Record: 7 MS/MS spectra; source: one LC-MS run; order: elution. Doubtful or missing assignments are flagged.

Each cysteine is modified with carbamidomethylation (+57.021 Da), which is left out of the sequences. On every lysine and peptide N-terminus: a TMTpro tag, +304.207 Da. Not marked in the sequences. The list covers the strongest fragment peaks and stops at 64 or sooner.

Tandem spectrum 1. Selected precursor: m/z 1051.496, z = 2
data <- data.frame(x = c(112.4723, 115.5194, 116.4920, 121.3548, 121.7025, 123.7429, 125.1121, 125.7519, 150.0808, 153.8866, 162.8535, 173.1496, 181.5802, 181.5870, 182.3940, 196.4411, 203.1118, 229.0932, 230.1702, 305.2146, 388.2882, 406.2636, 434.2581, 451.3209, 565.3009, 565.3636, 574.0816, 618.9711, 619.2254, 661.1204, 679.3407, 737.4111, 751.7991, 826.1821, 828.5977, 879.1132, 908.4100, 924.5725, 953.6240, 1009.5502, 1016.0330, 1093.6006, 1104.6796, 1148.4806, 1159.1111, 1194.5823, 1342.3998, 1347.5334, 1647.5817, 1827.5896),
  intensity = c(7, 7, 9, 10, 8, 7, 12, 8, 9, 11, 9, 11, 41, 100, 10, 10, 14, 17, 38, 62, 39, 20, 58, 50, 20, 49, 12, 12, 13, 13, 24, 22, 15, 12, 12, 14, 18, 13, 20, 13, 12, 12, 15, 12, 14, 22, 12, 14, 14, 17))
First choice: no peptide assigned

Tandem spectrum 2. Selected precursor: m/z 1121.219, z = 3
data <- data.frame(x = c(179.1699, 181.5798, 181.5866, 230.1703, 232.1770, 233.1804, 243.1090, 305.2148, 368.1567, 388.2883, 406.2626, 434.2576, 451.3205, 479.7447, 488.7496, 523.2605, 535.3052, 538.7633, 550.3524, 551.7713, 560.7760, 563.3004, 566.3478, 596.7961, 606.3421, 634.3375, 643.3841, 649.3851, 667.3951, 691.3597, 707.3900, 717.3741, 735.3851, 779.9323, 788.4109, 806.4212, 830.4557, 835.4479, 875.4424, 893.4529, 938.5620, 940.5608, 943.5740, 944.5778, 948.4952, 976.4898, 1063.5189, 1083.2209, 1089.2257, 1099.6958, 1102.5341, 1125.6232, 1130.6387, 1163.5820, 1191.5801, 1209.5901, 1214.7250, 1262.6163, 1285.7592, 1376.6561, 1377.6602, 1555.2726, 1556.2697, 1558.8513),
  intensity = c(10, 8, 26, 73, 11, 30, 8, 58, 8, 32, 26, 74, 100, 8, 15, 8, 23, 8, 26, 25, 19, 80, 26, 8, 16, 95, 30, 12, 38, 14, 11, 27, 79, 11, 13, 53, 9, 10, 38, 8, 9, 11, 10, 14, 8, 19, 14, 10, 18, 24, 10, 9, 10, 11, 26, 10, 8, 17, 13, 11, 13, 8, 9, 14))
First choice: not identified

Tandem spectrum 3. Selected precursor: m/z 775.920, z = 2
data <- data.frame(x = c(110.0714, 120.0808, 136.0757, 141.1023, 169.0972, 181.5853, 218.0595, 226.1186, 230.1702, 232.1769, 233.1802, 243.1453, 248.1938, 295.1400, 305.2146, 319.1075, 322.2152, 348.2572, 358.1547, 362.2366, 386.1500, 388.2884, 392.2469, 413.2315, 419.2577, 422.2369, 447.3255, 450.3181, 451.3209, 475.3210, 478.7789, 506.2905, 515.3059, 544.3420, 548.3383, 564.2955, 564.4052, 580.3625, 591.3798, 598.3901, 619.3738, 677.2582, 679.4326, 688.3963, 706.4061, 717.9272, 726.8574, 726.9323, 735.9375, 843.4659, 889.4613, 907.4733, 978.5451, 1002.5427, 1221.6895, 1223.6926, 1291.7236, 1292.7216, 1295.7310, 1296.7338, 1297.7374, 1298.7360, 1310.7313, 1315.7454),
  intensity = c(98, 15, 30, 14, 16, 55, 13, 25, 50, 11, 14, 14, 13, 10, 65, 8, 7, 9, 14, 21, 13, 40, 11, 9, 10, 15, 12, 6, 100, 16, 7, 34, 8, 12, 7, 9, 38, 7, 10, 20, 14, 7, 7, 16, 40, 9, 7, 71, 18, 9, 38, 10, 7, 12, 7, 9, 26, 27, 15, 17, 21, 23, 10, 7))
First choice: GIS(ph)TEDIK (high) / GIST(ph)EDIK (very low)
Molecular formula: C52[13C]14H114N11[15N]4O24P
Backbone bonds with an ion: 5 of 7
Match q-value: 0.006
From protein: Ribosome biogenesis regulatory protein (PF3D7_1124800, Q8IIB5)
Taxon: Plasmodium falciparum
Marked peaks for the leading candidate: 305.2146 = intact tag; 362.2366 = b_1; 447.3255 = a_2; 451.3209 = y_1; 475.3210 = b_2; 544.3420 = b_3-H3PO4; 564.4052 = y_2; 679.4326 = y_3; 726.9323 = prec-H3PO4^2+; 889.4613 = b_6-H3PO4; 978.5451 = y_6-H3PO4; 1002.5427 = b_7-H3PO4

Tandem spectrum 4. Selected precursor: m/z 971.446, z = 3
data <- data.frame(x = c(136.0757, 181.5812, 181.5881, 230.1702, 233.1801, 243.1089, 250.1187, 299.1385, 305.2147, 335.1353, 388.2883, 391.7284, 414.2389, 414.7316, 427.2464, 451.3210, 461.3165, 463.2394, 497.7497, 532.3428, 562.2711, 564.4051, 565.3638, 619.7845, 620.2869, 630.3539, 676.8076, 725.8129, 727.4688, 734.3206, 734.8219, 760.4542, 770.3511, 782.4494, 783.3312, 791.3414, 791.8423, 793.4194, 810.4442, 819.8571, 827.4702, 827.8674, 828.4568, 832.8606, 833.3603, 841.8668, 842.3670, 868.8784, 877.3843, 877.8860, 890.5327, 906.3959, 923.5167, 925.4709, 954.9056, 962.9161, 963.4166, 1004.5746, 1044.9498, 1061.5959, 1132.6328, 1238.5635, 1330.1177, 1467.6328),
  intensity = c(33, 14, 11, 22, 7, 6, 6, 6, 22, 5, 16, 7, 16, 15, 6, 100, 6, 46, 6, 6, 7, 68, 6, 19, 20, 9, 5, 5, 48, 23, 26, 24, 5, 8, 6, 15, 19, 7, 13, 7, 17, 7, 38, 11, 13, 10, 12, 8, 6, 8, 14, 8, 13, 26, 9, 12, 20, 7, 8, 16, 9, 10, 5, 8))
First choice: no confident match

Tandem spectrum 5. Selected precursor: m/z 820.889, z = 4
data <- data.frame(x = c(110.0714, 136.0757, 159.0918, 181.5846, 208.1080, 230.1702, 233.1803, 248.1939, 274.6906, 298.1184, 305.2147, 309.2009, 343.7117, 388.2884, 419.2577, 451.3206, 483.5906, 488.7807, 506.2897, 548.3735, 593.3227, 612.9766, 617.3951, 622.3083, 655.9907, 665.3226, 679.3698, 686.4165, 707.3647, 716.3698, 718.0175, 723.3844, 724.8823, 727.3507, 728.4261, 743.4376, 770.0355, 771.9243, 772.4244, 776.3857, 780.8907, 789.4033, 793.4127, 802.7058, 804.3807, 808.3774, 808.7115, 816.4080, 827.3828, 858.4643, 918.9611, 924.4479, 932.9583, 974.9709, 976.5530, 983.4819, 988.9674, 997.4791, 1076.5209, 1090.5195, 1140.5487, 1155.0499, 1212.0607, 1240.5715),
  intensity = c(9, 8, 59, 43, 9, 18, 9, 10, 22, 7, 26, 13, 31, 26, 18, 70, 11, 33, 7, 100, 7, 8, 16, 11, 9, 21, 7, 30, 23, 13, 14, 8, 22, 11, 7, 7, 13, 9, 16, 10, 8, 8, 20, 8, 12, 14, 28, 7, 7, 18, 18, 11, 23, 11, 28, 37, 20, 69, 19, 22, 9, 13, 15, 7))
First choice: LAGAS(ph)YFRTT(ph)CNDNGTLSDAIHK (very low) / LAGAS(ph)YFRT(ph)TCNDNGTLSDAIHK (very low) / LAGAS(ph)YFRTTCNDNGTLS(ph)DAIHK (very low) / LAGAS(ph)YFRTTCNDNGT(ph)LSDAIHK (very low)
Marked peaks for the leading candidate: 110.0714 = imm(H); 136.0757 = imm(Y); 305.2147 = intact tag; 451.3206 = y_1; 617.3951 = b_4; 686.4165 = b_5-H3PO4; 1076.5209 = b_7-H2O; 1240.5715 = y_18-NH3^2+

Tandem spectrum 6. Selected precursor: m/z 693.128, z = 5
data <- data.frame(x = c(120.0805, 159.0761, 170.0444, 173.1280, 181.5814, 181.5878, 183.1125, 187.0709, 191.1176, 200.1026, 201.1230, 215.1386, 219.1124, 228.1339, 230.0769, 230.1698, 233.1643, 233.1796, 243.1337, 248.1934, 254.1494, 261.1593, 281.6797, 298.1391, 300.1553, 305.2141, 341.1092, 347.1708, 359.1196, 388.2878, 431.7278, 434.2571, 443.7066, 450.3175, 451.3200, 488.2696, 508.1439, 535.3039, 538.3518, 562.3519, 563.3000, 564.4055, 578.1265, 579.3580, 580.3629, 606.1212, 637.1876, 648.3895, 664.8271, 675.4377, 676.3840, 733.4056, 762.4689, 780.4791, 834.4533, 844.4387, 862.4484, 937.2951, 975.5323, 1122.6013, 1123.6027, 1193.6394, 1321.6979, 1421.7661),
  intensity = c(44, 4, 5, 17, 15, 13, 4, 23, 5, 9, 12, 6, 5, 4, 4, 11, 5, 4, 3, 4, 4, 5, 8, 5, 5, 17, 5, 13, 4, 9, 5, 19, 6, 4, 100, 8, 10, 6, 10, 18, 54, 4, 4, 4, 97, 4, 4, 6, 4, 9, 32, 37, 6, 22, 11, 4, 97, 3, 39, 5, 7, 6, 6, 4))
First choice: no reliable match

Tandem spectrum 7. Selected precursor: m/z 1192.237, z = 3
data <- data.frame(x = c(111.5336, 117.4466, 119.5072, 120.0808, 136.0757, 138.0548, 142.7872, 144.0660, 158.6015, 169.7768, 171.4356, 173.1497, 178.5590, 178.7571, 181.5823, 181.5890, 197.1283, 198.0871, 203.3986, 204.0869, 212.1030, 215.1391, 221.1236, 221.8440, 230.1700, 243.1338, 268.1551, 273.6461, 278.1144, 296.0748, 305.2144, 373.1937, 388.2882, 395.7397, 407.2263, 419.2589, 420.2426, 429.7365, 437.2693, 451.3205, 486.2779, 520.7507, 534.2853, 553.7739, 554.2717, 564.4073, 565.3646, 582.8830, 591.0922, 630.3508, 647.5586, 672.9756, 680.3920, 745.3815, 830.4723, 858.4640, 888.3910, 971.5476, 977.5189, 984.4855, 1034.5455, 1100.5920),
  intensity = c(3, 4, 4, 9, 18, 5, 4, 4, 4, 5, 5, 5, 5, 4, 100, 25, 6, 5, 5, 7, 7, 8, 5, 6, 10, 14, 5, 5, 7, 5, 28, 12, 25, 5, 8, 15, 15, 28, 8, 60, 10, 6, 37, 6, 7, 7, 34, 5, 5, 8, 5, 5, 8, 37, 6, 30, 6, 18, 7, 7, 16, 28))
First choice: not identified

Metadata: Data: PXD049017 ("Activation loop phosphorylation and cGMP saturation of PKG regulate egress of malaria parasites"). Derived from Plasmodium falciparum 3D7. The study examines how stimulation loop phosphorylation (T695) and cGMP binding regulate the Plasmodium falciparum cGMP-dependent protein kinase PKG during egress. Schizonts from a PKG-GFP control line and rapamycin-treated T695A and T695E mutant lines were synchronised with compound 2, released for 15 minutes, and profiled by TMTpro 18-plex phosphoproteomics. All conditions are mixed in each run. Sample details: strain: 3D7; material: schizonts; treatment: compound 2 for 2 h then washout for 15 min; extract: phosphopeptides (SMOAC TiO2 and Fe-NTA), high pH reversed-phase fraction; tmt mix: PKG-GFP control, pkg T695A and pkg T695E lines (rapamycin treated), 3 biological x 2 technical replicates; fraction: 4. The proteins were cleaved with trypsin. Run on Orbitrap Eclipse, fragmented with HCD.